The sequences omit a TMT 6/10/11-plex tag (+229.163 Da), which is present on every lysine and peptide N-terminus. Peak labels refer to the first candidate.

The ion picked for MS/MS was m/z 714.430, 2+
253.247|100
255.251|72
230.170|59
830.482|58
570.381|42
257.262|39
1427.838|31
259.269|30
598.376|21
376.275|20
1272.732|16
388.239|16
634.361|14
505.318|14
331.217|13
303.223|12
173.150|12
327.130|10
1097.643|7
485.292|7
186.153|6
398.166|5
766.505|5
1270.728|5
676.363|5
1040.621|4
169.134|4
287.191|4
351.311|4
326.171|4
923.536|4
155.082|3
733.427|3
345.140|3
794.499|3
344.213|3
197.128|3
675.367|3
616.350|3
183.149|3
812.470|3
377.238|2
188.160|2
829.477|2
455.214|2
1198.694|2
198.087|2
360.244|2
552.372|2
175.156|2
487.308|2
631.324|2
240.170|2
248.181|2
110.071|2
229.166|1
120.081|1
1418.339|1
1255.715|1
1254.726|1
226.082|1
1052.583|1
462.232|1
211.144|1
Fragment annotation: 376.275 [y1 +K], 505.318 [y2 +E], 634.361 [y3 +E], 733.427 [y4 +V], 830.482 [y5 +P], 1040.621 [y7 +PI], 1097.643 [y8 +G], 331.217 [b1 +T], 388.239 [b2 +G], 485.292 [b3 +P], 598.376 [b4 +I], 794.499 [b6 +PV], 923.536 [b7 +E], 1052.583 [b8 +E], 487.308 [y2-H2O], 616.350 [y3-H2O], 812.470 [y5-H2O], 303.223 [a1], 360.244 [a2], 570.381 [a4], 766.505 [a6], 326.171 [internal PVE], 455.214 [internal PVEE], 230.170 [cleaved tag]
Ranking: {"TGPIPVEEK": 0.99}
Formula: C59[13C]8H112N12[15N]2O19 | Monoisotopic mass: 1426.8437 Da | Intensity explained: 45% | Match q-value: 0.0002 | Source protein: Fe2OG dioxygenase domain-containing protein (KIW84_061262, A0A9D4W1Y6) | Taxon: Pisum sativum

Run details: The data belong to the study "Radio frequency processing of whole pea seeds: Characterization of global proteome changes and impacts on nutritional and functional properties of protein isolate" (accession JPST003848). Material from Lathyrus oleraceus subsp. oleraceus was analysed. Experimental condition: material: seed protein isolate. Peptides were generated by digestion with trypsin. Spectra were acquired on Q Exactive.